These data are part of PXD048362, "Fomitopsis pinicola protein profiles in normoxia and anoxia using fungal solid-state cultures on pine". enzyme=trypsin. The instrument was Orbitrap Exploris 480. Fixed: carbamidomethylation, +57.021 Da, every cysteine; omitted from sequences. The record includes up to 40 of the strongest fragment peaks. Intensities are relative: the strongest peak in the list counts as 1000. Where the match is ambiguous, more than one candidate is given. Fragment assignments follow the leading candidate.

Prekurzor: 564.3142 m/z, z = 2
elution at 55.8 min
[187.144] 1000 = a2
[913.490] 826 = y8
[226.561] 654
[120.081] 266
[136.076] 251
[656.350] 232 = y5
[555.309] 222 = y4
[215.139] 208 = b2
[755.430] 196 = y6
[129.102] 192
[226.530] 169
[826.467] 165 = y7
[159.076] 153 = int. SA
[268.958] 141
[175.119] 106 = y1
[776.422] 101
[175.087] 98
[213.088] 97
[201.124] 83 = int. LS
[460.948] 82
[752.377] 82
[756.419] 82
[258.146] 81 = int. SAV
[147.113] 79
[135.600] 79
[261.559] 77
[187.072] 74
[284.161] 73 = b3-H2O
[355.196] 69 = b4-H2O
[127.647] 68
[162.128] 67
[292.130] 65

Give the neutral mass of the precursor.
In daltons, 1126.614, from (m/z − 1.00728) × 2.

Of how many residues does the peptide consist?
Length: 10 residues.

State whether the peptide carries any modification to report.
No, nothing to report.

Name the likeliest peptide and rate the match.
TLSAVTPWPR [very high]